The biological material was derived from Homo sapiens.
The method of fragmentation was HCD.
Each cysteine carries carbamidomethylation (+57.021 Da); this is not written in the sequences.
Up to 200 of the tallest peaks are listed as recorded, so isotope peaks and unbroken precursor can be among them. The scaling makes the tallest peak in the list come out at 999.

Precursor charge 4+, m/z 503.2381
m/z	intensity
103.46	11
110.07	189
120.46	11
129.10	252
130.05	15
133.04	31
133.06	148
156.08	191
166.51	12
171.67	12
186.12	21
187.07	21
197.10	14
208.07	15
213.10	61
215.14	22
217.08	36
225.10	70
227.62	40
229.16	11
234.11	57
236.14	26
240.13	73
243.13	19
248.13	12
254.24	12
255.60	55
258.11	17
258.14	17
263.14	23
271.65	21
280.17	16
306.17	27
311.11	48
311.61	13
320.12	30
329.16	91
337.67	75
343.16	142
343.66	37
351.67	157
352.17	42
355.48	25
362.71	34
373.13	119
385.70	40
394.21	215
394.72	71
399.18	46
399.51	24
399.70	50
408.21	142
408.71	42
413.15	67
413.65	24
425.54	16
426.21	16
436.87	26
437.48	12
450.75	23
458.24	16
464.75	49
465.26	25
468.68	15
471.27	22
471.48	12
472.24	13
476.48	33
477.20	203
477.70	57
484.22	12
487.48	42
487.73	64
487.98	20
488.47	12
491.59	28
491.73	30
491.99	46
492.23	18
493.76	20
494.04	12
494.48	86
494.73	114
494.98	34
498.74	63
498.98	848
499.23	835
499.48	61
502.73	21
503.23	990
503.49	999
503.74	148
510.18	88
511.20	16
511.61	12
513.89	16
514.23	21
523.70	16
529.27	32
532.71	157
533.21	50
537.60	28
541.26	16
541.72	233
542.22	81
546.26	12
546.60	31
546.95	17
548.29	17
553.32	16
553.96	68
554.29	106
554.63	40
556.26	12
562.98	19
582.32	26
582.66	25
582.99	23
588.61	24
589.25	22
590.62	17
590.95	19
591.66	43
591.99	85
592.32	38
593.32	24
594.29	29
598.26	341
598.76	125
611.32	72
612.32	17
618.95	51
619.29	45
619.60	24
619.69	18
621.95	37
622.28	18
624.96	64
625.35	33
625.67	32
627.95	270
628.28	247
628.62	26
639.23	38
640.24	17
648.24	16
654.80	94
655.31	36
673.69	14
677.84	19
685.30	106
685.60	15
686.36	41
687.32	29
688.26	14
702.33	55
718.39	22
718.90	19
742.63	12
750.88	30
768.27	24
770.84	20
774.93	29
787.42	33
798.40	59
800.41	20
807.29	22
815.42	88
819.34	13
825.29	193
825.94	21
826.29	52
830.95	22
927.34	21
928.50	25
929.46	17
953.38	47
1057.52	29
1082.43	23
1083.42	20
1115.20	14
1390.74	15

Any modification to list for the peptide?
Negative.

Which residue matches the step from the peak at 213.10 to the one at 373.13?
It works out to 160.03, which fits cysteine (C) with carbamidomethylation (residue mass 160.03).

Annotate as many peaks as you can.
- y1, 156.08
- y2, 213.10
- y3, 373.13
- y4, 510.18
- y4²⁺, 255.60
- y5, 639.23
- y5²⁺, 320.12
- y6, 768.27
- y7, 825.29
- y7²⁺, 413.15
- y8, 953.38
- y8²⁺, 477.20
- y9, 1082.43
- y9²⁺, 541.72
- y10²⁺, 598.26
- y10³⁺, 399.18
- y11²⁺, 654.80
- y11³⁺, 436.87
- y13³⁺, 513.89
- y16³⁺, 627.95
- b4, 471.27
- b4²⁺, 236.14
- b5²⁺, 271.65
- b6, 702.33
- b6²⁺, 351.67
- b7, 815.42
- b7²⁺, 408.21
- b8, 928.50
- b8²⁺, 464.75
- b9²⁺, 529.27
- b13²⁺, 750.88
- b14³⁺, 546.60
- b16³⁺, 618.95
- y5-H2O²⁺, 311.11
- y8-NH3²⁺, 468.68
- y9-H2O²⁺, 532.71
- y10-H2O²⁺, 589.25
- y14-NH3²⁺, 819.34
- b4-NH3²⁺, 227.62
- b5-NH3²⁺, 263.14
- b6-NH3, 685.30
- b6-NH3²⁺, 343.16
- b7-NH3²⁺, 399.70
- b12-NH3²⁺, 677.84
- a7, 787.42
- prec-H2O⁴⁺, 498.74
- prec-NH3⁴⁺, 498.98
- prec⁴⁺, 503.23
- KG internal, 186.12
- DA internal, 187.07
- EK-H2O internal, 240.13
- EK internal, 258.14
- ACII internal, 458.24
- imm H, 110.07
- imm C(cam), 133.04
- b6-NH3²⁺+i, 343.66
- b6²⁺+i, 352.17
- y10³⁺+i, 399.51
- b7²⁺+i, 408.71
- y7²⁺+i, 413.65
- b8²⁺+i, 465.26
- y8²⁺+i, 477.70
- prec-NH3⁴⁺+i, 499.23
- prec-NH3⁴⁺+2i, 499.48
- prec⁴⁺+i, 503.49
- prec⁴⁺+2i, 503.74
- y9-H2O²⁺+i, 533.21
- y9²⁺+i, 542.22
- y10²⁺+i, 598.76
- b16³⁺+i, 619.29
- y16³⁺+i, 628.28
- y16³⁺+2i, 628.62
- y11²⁺+i, 655.31
- y7+i, 826.29

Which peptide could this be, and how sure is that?
* KARDACIIEKGEEHCGH (prob. 99%)

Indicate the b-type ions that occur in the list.
b4, b5, b6, b7, b8, b9, b13, b14 and b16.

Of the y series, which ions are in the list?
y1, y2, y3, y4, y5, y6, y7, y8, y9, y10, y11, y13 and y16.

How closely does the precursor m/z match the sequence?
The error is +1.3 ppm relative to the theoretical m/z of 503.2375.